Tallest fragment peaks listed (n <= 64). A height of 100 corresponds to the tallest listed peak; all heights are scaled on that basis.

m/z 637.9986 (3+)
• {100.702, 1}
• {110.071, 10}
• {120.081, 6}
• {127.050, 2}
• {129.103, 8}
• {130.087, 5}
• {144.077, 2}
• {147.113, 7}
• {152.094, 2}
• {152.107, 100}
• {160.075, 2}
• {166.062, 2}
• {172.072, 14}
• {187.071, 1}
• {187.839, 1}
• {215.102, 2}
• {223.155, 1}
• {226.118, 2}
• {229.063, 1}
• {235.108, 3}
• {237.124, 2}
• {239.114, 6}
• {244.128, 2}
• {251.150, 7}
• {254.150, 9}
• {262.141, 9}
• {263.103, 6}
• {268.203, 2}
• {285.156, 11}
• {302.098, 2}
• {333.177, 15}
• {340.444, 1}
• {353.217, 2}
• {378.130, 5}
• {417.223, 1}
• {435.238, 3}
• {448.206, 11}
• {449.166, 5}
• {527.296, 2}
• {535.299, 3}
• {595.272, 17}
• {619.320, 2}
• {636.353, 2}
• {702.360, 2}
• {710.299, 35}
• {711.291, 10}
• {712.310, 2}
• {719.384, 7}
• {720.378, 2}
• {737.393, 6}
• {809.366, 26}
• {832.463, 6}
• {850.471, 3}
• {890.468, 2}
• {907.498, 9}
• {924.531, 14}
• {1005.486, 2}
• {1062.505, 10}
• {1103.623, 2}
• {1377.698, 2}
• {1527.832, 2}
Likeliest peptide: NGIIHTTIGK(cr)VDFDADK (prob. 99%)
PTMs: crotonylation on K10
Theoretical neutral mass: 1910.9738 Da
Bonds covered: 14 of 16
Source protein: Large ribosomal subunit protein uL1 (rplA, P0A7L2)
Position in protein: 168-184
Neutral mass: 1910.974 Da
Order not shown by the fragments: N1-G2, I4-H5
Annotated peaks:
• {100.702, 1} none
• {110.071, 10} imm. H
• {120.081, 6} imm. F
• {127.050, 2} none
• {129.103, 8} y1-H2O
• {130.087, 5} y1-NH3
• {144.077, 2} a2
• {147.113, 7} y1
• {152.094, 2} none
• {152.107, 100} none
• {160.075, 2} none
• {166.062, 2} none
• {172.072, 14} b2
• {187.071, 1} DA internal
• {187.839, 1} none
• {215.102, 2} VD internal
• {223.155, 1} IH-CO internal
• {226.118, 2} none
• {229.063, 1} none
• {235.108, 3} DF-CO internal
• {237.124, 2} none
• {239.114, 6} HT internal
• {244.128, 2} y2-H2O
• {251.150, 7} IH internal
• {254.150, 9} GK(cr) internal
• {262.141, 9} y2
• {263.103, 6} DF internal
• {268.203, 2} none
• {285.156, 11} b3
• {302.098, 2} DAD internal
• {333.177, 15} y3
• {340.444, 1} none
• {353.217, 2} GK(cr)V internal
• {378.130, 5} DFD internal
• {417.223, 1} none
• {435.238, 3} none
• {448.206, 11} y4
• {449.166, 5} DFDA internal
• {527.296, 2} none
• {535.299, 3} b5
• {595.272, 17} y5
• {619.320, 2} b6-NH3
• {636.353, 2} b6
• {702.360, 2} none
• {710.299, 35} y6
• {711.291, 10} none
• {712.310, 2} none
• {719.384, 7} b7-H2O
• {720.378, 2} none
• {737.393, 6} b7
• {809.366, 26} y7
• {832.463, 6} b8-H2O
• {850.471, 3} b8
• {890.468, 2} b9-NH3
• {907.498, 9} b9
• {924.531, 14} none
• {1005.486, 2} y8
• {1062.505, 10} y9
• {1103.623, 2} b10
• {1377.698, 2} y12
• {1527.832, 2} none

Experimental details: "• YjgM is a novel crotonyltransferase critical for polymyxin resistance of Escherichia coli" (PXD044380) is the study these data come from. The sample was sourced from Escherichia coli. Experimental condition: material: whole-cell protein; genotype: wild type; extract: crotonyl-lysine peptide enrichment. Digest: trypsin. Acquisition details: instrument Q Exactive, fragmentation HCD.